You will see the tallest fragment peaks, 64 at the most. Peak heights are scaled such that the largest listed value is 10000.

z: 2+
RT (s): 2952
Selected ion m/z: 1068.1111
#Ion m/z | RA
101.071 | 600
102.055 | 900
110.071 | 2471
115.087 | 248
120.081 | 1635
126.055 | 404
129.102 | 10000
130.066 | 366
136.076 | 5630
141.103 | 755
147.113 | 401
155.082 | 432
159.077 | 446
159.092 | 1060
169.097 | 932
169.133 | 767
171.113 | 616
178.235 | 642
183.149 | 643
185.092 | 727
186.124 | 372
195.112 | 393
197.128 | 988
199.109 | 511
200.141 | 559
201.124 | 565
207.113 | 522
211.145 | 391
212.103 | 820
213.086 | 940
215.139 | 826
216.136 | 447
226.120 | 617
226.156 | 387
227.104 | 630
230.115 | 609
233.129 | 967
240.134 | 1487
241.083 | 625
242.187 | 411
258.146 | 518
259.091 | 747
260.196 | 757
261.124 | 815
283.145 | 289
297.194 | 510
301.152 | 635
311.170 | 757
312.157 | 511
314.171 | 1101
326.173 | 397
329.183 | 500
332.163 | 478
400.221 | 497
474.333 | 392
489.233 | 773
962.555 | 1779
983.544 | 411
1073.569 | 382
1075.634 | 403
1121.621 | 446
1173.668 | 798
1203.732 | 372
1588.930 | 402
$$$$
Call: VASAAFGSLQKLPYIDTLLK [99%]
PTMs: none
Explained intensity: 54%
Backbone bonds with an ion: 11 of 19
Source protein: Cytochrome b-c1 complex subunit 2, mitochondrial (LOC103510564, A0A3Q0J125)
Location: 366-385
Measured neutral mass: 2134.208 Da
Peak annotations: 101.071 -> imm Q; 120.081 -> imm F; 129.102 -> y1-H2O; 136.076 -> imm Y; 147.113 -> y1; 171.113 -> b2; 212.103 -> internal-ASA-H2O; 230.115 -> internal-ASA; 240.134 -> b3-H2O; 242.187 -> y2-H2O; 258.146 -> b3; 260.196 -> y2; 301.152 -> internal-ASAA; 311.170 -> b4-H2O; 329.183 -> b4; 400.221 -> b5; 474.333 -> y4; 489.233 -> internal-PYID; 962.555 -> y8; 1075.634 -> y9; 1173.668 -> b12; 1203.732 -> y10; 1588.930 -> y14

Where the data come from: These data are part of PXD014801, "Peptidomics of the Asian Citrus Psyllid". The origin of the sample is Diaphorina citri. Prep note: protease digestion skipped. Instrument used: Orbitrap Fusion Lumos.